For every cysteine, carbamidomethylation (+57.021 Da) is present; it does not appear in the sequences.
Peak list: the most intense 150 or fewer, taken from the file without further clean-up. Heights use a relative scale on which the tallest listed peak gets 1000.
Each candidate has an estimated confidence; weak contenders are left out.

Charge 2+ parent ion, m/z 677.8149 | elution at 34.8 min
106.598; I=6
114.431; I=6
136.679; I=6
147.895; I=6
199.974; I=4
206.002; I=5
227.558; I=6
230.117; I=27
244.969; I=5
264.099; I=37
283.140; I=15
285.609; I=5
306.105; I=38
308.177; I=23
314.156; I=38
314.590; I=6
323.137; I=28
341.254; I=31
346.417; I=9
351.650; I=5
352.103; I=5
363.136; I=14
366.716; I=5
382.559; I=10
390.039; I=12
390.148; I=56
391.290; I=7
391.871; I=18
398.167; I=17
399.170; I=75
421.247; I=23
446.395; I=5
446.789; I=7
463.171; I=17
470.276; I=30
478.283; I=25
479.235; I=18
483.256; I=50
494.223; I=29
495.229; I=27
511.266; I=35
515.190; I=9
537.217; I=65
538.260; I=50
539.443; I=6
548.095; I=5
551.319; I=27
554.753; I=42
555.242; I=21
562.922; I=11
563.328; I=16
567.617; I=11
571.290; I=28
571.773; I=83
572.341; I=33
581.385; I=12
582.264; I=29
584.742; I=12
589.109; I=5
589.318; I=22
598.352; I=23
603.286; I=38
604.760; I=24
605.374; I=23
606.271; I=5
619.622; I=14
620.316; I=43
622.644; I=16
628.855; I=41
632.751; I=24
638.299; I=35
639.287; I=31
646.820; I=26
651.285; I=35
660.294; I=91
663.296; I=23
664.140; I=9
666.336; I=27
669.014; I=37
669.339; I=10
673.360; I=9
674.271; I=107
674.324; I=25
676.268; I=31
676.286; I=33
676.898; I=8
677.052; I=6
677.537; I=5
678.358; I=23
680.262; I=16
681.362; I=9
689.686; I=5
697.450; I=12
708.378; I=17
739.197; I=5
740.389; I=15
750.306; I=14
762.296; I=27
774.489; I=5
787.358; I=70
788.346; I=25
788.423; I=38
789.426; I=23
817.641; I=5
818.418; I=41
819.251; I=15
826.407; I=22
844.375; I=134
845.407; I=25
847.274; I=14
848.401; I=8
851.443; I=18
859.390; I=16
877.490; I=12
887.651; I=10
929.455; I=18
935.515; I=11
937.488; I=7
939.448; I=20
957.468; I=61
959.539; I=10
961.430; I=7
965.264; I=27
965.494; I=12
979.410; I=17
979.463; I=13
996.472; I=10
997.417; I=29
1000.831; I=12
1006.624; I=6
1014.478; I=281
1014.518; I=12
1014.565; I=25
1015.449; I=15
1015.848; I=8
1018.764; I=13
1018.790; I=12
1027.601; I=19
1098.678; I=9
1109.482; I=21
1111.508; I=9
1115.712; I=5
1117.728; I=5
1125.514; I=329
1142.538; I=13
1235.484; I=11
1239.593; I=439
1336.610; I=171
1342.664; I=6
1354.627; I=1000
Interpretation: DPQGLGLHFY[Phospho]K [near certain]
Molecular formula: C60H88N15O19P
Calculated mass: 1353.6119 Da
Mass error: +2.5 ppm
Cleavages seen: 10 of 10
Residues whose order the peaks leave open: none
What each peak is: internal-PQG at 283.140 | b_3-H2O at 323.137 | y_2 at 390.148 | b_4 at 398.167 | y_7 2+ at 479.235 | b_5-NH3 at 494.223 | y_3 at 537.217 | y_9 2+ at 571.773 | b_10 2+ at 604.760 | y_4 at 674.271 | b_7 at 681.362 | y_5 at 787.358 | b_8 at 818.418 | y_6 at 844.375 | a_9 at 937.488 | y_7 at 957.468 | b_9 at 965.494 | y_8 at 1014.478 | y_9-NH3 at 1125.514 | y_9 at 1142.538 | y_10 at 1239.593 | precursor at 1354.627

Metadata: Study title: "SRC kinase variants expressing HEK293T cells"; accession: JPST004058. This one is from Homo sapiens. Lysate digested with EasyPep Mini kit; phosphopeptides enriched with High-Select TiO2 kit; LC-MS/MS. The sample: strain: HEK293T; material: cell lysate; extract: TiO2 phosphopeptide enrichment. The peptides come from proteins digested with trypsin.